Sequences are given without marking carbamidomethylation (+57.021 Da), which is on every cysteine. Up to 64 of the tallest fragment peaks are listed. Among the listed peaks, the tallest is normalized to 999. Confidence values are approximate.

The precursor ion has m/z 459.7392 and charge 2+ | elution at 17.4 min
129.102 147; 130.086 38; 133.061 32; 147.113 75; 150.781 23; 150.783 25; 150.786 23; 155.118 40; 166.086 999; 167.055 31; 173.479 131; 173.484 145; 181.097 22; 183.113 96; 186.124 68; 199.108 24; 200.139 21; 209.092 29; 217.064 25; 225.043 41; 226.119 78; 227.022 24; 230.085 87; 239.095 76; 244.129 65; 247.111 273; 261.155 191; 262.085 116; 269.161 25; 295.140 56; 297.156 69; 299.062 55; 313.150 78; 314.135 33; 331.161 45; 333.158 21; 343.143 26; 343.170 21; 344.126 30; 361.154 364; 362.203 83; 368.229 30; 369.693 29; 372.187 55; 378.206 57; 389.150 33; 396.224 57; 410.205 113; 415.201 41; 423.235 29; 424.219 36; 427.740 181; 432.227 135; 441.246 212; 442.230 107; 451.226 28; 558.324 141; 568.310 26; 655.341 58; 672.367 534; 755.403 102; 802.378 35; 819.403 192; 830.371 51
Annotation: 672.367 = y6, 361.154 = b3, 247.111 = b2, 441.246 = y4-H2O, 819.403 = y7, 261.155 = y2, 427.740 = prec-CH4SO++, 129.102 = y1-H2O, 558.324 = y5, 262.085 = int(M(ox)N), 410.205 = y7++, 442.230 = y4-NH3, 755.403 = y7-CH4SO, 183.113 = b2-CH4SO, 362.203 = y3, 313.150 = int(PTN), 147.113 = y1, 297.156 = b3-CH4SO, 244.129 = y2-NH3, 655.341 = y6-NH3, 378.206 = y7-CH4SO++, 396.224 = b4-CH4SO, 295.140 = int(PTN-H2O), 130.086 = y1-NH3, 802.378 = y7-NH3, 344.126 = b3-NH3, 451.226 = prec-NH3++, 343.143 = b3-H2O, 199.108 = int(PT), 181.097 = int(PT-H2O), 333.158 = a3
Suggested sequence: VM(ox)NVPTNK
Match confidence: very high, 99%
Modified residues: oxidation on M2 | Chemical formula: C38H67N11O13S | Explained intensity: 59% | Backbone bonds with an ion: 6 of 7 | Source protein: Uncharacterized protein (CHLRE_12g517150v5, A8J6A7) | Protein positions: 227-234 | Taxon: Chlamydomonas reinhardtii | Neutral mass: 917.464 Da | Order not shown by the fragments: V4-P5

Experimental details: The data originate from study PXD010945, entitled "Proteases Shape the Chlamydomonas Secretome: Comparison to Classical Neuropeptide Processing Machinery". The sample was taken from Chlamydomonas reinhardtii. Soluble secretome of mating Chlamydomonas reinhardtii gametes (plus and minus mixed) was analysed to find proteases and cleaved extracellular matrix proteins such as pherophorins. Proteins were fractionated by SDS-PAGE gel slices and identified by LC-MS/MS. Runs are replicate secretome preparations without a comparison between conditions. Protease used: trypsin. The spectra come from Orbitrap Fusion, and fragmentation was by HCD.